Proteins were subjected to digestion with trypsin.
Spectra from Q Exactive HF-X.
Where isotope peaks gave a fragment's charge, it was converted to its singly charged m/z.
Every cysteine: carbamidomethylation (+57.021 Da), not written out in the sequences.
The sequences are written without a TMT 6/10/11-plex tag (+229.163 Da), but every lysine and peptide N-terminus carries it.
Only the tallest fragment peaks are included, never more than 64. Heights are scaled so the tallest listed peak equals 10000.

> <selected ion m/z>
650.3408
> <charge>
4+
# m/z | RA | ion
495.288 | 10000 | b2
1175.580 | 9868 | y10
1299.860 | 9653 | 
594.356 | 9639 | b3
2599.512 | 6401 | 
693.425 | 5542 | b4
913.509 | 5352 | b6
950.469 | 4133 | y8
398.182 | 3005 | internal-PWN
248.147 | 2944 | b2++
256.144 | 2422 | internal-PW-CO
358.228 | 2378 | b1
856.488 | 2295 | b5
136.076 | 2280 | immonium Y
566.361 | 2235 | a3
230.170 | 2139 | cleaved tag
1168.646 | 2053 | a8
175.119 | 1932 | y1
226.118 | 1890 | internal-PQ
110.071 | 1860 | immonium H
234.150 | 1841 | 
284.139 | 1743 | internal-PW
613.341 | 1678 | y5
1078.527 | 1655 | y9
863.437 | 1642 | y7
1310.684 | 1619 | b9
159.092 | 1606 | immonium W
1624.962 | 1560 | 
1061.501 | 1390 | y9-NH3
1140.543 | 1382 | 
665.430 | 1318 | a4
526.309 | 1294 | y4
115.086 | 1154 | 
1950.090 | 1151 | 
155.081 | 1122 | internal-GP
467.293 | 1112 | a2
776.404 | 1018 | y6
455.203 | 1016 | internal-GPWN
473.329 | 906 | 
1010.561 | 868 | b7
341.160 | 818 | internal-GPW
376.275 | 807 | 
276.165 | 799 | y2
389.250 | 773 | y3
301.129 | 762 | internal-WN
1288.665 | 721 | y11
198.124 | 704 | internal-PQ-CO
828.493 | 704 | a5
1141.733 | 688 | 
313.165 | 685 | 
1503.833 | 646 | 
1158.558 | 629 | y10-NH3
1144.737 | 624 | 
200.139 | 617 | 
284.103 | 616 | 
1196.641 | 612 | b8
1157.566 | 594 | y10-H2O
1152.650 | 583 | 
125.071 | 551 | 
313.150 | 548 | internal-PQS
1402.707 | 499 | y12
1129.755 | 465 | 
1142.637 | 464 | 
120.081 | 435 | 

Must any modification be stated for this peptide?
No, there is none to report.

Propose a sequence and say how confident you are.
* QHVVYGPWNLPQSSYSHLTR: almost certain, 99%

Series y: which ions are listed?
y1, y2, y3, y4, y5, y6, y7, y8, y9, y10, y11 and y12.

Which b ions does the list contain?
b1, b2, b3, b4, b5, b6, b7, b8 and b9.

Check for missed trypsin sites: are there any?
There are none.

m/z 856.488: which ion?
The m/z 856.488 peak is b5, meaning the first 5 residues (QHVVY), charge 1+.